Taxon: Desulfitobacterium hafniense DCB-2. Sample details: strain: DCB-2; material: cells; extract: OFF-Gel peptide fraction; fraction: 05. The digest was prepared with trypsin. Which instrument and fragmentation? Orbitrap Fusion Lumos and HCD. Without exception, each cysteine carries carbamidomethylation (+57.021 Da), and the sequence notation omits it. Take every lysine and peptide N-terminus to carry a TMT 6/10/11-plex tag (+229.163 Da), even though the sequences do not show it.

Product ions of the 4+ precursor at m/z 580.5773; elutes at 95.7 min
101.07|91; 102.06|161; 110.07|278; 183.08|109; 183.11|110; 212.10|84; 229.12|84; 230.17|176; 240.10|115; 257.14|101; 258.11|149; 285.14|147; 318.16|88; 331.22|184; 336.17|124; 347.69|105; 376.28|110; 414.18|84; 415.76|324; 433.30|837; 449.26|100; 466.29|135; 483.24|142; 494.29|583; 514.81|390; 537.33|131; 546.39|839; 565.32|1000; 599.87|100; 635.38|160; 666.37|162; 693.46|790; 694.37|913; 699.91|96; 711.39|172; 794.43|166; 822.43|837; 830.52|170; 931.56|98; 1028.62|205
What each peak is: y1 +K 376.28, y2 +G 433.30, y3 +I 546.39, y4 +F 693.46, y5 +H 830.52, y5++ 415.76, y6 +T 931.56, y6++ 466.29, y7 +P 1028.62, y7++ 514.81, y9++ +GL 599.87, y10++ +A 635.38, y11++ +E 699.91, b1 +T 331.22, b2 +Y 494.29, b3 +A 565.32, b4 +E 694.37, b5 +Q 822.43, a3 537.33, a4 666.37, a5 794.43, internal-VE 229.12, internal-EQ-H2O 240.10, internal-HF-CO 257.14, internal-EQ 258.11, internal-HF 285.14, internal-PTH-H2O 318.16, internal-PTH 336.17, internal-PTHF 483.24, Imm-Q 101.07, Imm-E 102.06, Imm-H 110.07, tag ion 230.17
Best hit: TYAEQVEAGLPTHFIGK
Assignment confidence: high
PTMs: only the fixed ones
Chemical formula: C101[13C]8H169N23[15N]2O30
Monoisotopic mass: 2318.2676 Da
Precursor mass error: +5.4 ppm
Matched intensity: 93%
Bond coverage: 15 of 16
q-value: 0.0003
Source protein: Aldehyde oxidase and xanthine dehydrogenase molybdopterin binding (Dhaf_3146, B8G1B6)
Residues: 728-744
Neutral mass: 2318.280 Da
Residues whose order the peaks leave open: G9-L10